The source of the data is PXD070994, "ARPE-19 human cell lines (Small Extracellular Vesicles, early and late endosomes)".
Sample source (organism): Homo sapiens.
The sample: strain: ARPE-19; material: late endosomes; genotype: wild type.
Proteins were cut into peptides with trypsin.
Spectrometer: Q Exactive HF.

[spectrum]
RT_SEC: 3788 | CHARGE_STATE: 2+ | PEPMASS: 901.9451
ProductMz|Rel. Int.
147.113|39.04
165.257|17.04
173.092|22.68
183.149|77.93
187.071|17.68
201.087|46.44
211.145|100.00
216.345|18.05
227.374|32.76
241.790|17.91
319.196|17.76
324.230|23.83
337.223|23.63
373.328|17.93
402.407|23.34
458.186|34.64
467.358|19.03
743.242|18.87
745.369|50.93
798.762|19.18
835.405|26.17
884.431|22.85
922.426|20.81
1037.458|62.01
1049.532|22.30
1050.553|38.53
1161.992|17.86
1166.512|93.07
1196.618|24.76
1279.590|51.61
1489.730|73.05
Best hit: EALPLIEDSSNC[Carbamidomethyl]DIVK - 99%
PTMs: carbamidomethylation on C12
Molecular formula: C76H127N19O29S
Monoisotopic mass: 1801.8768 Da
Error: -0.6 ppm
Backbone bonds with an ion: 8 of 15
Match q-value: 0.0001
Protein match: Palmitoyltransferase ZDHHC13 (ZDHHC13, Q8IUH4)
Protein positions: 40-55
Species: Homo sapiens
Precursor neutral mass: 1801.876 Da
Order not fixed by the main ion series: E1-A2, P4-L5, S10-V15
Assigned peaks: internal LP = 211.145 | y(10) = 1166.512 | internal LP-28 = 183.149 | y(13) = 1489.730 | y(9) = 1037.458 | y(11) = 1279.590 | y(13)(2+) = 745.369 | b(2) = 201.087 | y(1) = 147.113 | y(7) = 835.405 | internal LPL = 324.230 | a(2) = 173.092 | y(8) = 922.426